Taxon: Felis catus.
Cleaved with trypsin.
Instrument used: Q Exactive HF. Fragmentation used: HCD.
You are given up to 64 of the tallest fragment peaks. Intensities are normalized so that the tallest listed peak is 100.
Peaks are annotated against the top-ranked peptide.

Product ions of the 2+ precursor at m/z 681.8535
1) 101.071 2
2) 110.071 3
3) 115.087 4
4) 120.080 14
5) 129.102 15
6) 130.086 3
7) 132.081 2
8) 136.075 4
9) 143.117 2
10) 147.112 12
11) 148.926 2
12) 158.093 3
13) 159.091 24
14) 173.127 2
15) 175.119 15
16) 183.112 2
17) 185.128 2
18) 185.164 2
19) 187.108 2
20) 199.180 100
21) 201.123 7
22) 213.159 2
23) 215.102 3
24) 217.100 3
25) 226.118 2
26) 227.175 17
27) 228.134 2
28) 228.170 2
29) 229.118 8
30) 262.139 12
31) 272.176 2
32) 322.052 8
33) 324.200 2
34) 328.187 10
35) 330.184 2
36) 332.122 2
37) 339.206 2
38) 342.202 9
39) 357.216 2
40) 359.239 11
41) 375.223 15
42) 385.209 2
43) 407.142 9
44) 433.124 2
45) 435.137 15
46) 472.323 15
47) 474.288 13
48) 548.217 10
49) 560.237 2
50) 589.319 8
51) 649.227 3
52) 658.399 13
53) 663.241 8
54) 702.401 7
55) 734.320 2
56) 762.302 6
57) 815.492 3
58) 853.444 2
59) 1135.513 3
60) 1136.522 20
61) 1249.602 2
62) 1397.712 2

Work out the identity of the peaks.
{"y1": 147.11, "y2": 262.14, "y3": 375.22, "y4": 474.29, "y5": 589.32, "y6": 702.40, "y7": 815.49, "y10": 1136.52, "y11": 1249.60, "b2": 227.18, "b3": 330.18, "b5": 548.22, "y1-H2O": 129.10, "y1-NH3": 130.09, "y3-H2O": 357.22, "a2": 199.18, "int(VL-CO)": 185.16, "int(DV-CO)": 187.11, "int(DI-CO)": 201.12, "int(VL)": 213.16, "int(DV)": 215.10, "int(IC)": 217.10, "int(DI)": 229.12, "int(CCD)": 322.05, "int(LDV)": 328.19, "int(DIL)": 342.20, "int(ICCD)": 435.14}

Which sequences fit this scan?
* LICCDILDVLDK: 0.99

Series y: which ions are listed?
y1, y2, y3, y4, y5, y6, y7, y10 and y11.

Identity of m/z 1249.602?
The peak at m/z 1249.602 is assigned to y11, which represents the last 11 residues (ICCDILDVLDK), charge 1+.

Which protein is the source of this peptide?
14-3-3 domain-containing protein (YWHAE, A0ABI8AMS9), residues 95 to 106.